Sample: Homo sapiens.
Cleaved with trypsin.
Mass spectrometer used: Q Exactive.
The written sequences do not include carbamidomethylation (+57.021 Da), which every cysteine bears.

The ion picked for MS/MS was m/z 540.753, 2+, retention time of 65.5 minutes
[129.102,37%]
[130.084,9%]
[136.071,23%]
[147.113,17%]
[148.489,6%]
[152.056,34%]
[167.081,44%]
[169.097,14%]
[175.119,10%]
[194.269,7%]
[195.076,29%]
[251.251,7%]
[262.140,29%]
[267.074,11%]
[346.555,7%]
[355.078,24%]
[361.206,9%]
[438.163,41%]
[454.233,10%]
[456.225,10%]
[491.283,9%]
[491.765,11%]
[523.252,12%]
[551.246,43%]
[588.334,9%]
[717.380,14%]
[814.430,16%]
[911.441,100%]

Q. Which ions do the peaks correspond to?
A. 129.102: y1-H2O, 130.084: y1-NH3, 147.113: y1, 169.097: b2-H3PO4, 262.140: y2, 267.074: b2, 361.206: y3, 491.765: p-H3PO4²⁺, 588.334: y5, 717.380: y6, 814.430: y7

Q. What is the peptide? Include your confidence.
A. VS[Phospho]PENLVDK
Estimated confidence: 99%

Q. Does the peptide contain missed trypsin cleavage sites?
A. None present.